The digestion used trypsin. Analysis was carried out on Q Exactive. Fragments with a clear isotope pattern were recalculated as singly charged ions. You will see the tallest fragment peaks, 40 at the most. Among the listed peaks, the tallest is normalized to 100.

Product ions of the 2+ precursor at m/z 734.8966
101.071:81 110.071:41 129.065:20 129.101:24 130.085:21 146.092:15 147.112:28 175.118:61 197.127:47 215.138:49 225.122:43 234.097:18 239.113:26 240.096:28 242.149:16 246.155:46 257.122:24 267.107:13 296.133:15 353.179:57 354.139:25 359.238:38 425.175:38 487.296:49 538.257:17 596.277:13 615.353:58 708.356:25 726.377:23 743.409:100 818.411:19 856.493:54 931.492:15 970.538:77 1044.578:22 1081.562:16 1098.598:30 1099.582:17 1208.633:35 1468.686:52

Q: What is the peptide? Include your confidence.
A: ELQQNLQQQLAR
Match confidence: 0.99

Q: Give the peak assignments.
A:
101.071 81 imm. Q
110.071 41 unknown
129.065 20 unknown
129.101 24 unknown
130.085 21 unknown
146.092 15 unknown
147.112 28 unknown
175.118 61 y1
197.127 47 unknown
215.138 49 a2
225.122 43 b2-H2O
234.097 18 unknown
239.113 26 unknown
240.096 28 unknown
242.149 16 internal-LQ
246.155 46 y2
257.122 24 internal-QQ
267.107 13 unknown
296.133 15 unknown
353.179 57 b3-H2O
354.139 25 unknown
359.238 38 y3
425.175 38 unknown
487.296 49 y4
538.257 17 unknown
596.277 13 unknown
615.353 58 y5
708.356 25 b6-H2O
726.377 23 b6
743.409 100 y6
818.411 19 unknown
856.493 54 y7
931.492 15 unknown
970.538 77 y8
1044.578 22 unknown
1081.562 16 y9-NH3
1098.598 30 y9
1099.582 17 unknown
1208.633 35 unknown
1468.686 52 unknown

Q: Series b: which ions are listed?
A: b6.

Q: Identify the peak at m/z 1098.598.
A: m/z 1098.598 is assigned as y9, that is, the last 9 residues (QNLQQQLAR), charge 1+.

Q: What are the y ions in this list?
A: y1, y2, y3, y4, y5, y6, y7, y8 and y9.

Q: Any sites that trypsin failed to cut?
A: No, none.